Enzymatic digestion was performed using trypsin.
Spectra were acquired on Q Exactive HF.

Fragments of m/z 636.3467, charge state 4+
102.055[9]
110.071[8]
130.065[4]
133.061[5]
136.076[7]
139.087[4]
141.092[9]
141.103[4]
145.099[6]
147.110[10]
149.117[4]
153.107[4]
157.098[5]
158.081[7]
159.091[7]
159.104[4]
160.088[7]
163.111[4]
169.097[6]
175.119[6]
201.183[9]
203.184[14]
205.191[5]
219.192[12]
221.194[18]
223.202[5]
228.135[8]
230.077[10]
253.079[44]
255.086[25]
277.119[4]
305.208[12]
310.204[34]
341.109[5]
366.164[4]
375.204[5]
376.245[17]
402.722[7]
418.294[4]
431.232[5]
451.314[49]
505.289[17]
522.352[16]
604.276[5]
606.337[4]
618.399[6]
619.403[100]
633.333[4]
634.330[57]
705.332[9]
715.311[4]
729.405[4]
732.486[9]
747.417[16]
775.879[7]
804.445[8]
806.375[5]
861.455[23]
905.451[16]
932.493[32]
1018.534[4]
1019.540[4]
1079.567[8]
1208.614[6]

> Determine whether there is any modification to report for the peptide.
Yes, it bears an iTRAQ 8-plex tag on the N-terminus and an iTRAQ 8-plex tag on K18.

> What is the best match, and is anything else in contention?
(+304.21)-AEEIGGAFENNLNFLPAK(+304.21) (99%)

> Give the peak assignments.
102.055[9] imm E
110.071[8] ?
130.065[4] ?
133.061[5] ?
136.076[7] ?
139.087[4] ?
141.092[9] ?
141.103[4] ?
145.099[6] ?
147.110[10] ?
149.117[4] ?
153.107[4] ?
157.098[5] ?
158.081[7] ?
159.091[7] ?
159.104[4] ?
160.088[7] ?
163.111[4] ?
169.097[6] PA internal
175.119[6] ?
201.183[9] ?
203.184[14] ?
205.191[5] ?
219.192[12] ?
221.194[18] ?
223.202[5] ?
228.135[8] NL internal
230.077[10] ?
253.079[44] ?
255.086[25] ?
277.119[4] ?
305.208[12] cleaved tag
310.204[34] y3^2+
341.109[5] ?
366.164[4] ?
375.204[5] ?
376.245[17] b1
402.722[7] ?
418.294[4] ?
431.232[5] ?
451.314[49] y1
505.289[17] b2
522.352[16] y2
604.276[5] ?
606.337[4] a3
618.399[6] ?
619.403[100] y3
633.333[4] ?
634.330[57] b3
705.332[9] ?
715.311[4] ?
729.405[4] b4-18
732.486[9] y4
747.417[16] b4
775.879[7] ?
804.445[8] ?
806.375[5] ?
861.455[23] b6
905.451[16] ?
932.493[32] b7
1018.534[4] ?
1019.540[4] y16^2+
1079.567[8] b8
1208.614[6] b9